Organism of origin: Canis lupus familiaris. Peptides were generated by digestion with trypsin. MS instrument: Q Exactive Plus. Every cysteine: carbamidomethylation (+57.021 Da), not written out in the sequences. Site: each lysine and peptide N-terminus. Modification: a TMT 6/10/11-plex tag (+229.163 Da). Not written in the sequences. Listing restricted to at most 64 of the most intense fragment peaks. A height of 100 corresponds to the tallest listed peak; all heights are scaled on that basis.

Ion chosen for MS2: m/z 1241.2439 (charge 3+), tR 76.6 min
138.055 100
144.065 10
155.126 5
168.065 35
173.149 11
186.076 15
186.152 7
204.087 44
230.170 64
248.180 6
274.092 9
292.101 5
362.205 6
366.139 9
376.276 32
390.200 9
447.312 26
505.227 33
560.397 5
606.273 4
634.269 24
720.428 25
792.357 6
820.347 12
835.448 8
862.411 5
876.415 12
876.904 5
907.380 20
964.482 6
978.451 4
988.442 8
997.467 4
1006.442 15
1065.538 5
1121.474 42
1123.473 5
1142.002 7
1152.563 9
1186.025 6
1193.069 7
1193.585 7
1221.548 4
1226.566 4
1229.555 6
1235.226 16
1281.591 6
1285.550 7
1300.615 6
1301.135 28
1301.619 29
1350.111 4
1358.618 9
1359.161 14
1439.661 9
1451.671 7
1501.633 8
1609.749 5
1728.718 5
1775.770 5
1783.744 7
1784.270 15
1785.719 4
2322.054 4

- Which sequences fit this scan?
  CDEWSVN[+0.9840]SEGKIECESAESTEDCIAK, very high

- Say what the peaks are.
  376.276 y1, 447.312 y2, 560.397 y3, 720.428 y4, 835.448 y5, 964.482 y6, 1065.538 y7, 1152.563 y8, 1281.591 y9, 1439.661 y11, 1728.718 y13, 1193.069 y17 2+, 1301.135 y19 2+, 1358.618 y20 2+, 1451.671 y22 2+, 390.200 b1, 505.227 b2, 634.269 b3, 820.347 b4, 907.380 b5, 1006.442 b6, 1121.474 b7, 876.415 b11 2+, 997.467 b13 2+, 1142.002 b15 2+, 1285.550 b18 2+, 1501.633 b22 2+, 1350.111 y20-NH3 2+, 988.442 b6-H2O, 362.205 a1, 606.273 a3, 978.451 a6, 1235.226 p-H2O 3+, 230.170 whole tag

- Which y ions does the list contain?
  y1, y2, y3, y4, y5, y6, y7, y8, y9, y11, y13, y17, y19, y20 and y22.

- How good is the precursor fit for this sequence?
  The calculated m/z is 1241.2423, so the error is +1.3 ppm.